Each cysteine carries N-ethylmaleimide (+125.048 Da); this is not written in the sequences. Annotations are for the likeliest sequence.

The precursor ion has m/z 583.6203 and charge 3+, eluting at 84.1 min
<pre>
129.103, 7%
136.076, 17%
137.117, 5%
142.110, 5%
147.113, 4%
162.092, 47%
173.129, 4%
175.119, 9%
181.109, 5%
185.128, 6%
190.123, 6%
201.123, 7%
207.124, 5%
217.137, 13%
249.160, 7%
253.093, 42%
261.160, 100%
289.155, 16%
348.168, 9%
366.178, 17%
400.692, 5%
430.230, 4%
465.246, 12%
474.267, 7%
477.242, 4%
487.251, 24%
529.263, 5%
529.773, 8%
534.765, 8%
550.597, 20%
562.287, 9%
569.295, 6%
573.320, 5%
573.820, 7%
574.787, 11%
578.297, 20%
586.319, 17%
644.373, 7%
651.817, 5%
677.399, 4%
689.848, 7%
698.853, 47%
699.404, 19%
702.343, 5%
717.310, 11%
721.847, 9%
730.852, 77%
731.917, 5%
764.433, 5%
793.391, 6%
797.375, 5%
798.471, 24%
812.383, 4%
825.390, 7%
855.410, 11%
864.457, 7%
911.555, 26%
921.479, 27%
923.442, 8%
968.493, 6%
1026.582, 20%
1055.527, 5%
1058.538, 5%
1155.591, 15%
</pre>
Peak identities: 136.076 Imm-Y, 175.119 y1, 261.160 a2, 289.155 b2, 474.267 y4, 529.773 y10(2+), 562.287 parent-CH4SO(3+), 569.295 y11-H2O(2+), 578.297 y11(2+), 644.373 y6, 651.817 y12(2+), 698.853 y14-CH4SO(2+), 702.343 y13(2+), 721.847 y14-H2O(2+), 730.852 y14(2+), 812.383 y15(2+), 864.457 y8, 921.479 y9, 1058.538 y10, 1155.591 y11
Peptide: (+26)-VYGTM(ox)PHGGYGLGLER
P(correct): 50%
Alternatives: another sequence or form, probability 50%
Precursor neutral mass: 1747.839 Da

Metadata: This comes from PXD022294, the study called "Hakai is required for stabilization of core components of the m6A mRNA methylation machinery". Derived from Drosophila melanogaster. Experimental condition: strain: S2R+; material: cells; silac mix: Hakai knockdown (heavy) vs lacZ control knockdown (light), forward. The proteins underwent trypsin digestion. Spectra were recorded on Q Exactive Plus using HCD fragmentation.